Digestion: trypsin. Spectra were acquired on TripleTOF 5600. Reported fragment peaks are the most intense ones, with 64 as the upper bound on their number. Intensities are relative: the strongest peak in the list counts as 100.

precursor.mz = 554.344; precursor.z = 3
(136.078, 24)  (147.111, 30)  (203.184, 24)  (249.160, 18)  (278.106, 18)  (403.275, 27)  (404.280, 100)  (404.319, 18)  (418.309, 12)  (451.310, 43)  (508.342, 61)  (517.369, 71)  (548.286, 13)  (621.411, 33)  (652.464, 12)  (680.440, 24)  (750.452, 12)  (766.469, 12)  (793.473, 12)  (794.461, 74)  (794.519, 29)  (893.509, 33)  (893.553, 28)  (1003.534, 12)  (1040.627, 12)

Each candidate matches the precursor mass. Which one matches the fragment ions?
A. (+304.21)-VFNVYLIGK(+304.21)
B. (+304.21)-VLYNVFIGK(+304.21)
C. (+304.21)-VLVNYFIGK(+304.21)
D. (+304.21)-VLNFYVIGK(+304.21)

Answer: B ((+304.21)-VLYNVFIGK(+304.21)).

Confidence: almost certain
Assignments: 136.078 imm Y, 404.280 b1, 451.310 y1, 508.342 y2, 517.369 b2, 621.411 y3, 680.440 b3, 766.469 a4, 794.461 b4, 893.553 b5, 1040.627 b6